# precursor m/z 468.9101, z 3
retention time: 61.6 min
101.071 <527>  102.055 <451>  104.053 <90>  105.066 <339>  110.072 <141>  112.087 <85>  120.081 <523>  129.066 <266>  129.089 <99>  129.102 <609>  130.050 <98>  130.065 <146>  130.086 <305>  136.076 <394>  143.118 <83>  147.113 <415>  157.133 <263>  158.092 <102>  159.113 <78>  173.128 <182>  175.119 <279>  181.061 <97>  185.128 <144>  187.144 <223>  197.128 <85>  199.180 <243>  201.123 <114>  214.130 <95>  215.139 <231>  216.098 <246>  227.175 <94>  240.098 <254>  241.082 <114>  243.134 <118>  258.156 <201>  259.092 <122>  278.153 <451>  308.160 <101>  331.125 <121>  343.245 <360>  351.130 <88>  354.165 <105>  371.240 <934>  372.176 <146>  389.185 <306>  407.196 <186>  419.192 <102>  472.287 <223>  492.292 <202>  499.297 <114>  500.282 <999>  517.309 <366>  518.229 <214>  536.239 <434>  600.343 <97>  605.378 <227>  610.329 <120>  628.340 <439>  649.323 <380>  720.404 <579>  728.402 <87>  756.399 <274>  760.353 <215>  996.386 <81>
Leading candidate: RTLEQQLEEMK (99%)
Formula: C58H101N17O21S
Error: +0.4 ppm
Explained intensity: 60%
Bonds covered: 9 of 10
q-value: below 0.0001
Stretches of unproven order: R1-T2
Fragment matches: 101.071 (imm(Q)), 102.055 (imm(E)), 104.053 (imm(M)), 112.087 (imm(R-NH3)), 129.102 (y1-H2O), 130.086 (y1-NH3), 147.113 (y1), 187.144 (internal TL-CO), 197.128 (internal TL-H2O), 215.139 (internal TL), 241.082 (internal EE-H2O), 243.134 (internal LE), 258.156 (b2), 259.092 (internal EE), 278.153 (y2), 343.245 (a3), 354.165 (internal LEE-H2O), 371.240 (b3), 372.176 (internal LEE), 389.185 (y3-H2O), 407.196 (y3), 472.287 (a4), 500.282 (b4), 518.229 (y4-H2O), 536.239 (y4), 600.343 (a5), 610.329 (b5-H2O), 628.340 (b5), 649.323 (y5), 728.402 (a6), 756.399 (b6), 760.353 (y6-NH3)
Probably mixed in: SQDLGFIR, 2+, precursor 468.25. Ions: 175.119 (y1), 216.098 (b2), 331.125 (b3), 492.292 (y4), 605.378 (y5), 720.404 (y6)

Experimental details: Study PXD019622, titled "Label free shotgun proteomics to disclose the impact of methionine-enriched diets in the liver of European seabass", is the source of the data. Biological source: Dicentrarchus labrax. Proteins were cut into peptides with trypsin. The experiment used Q Exactive as its mass spectrometer.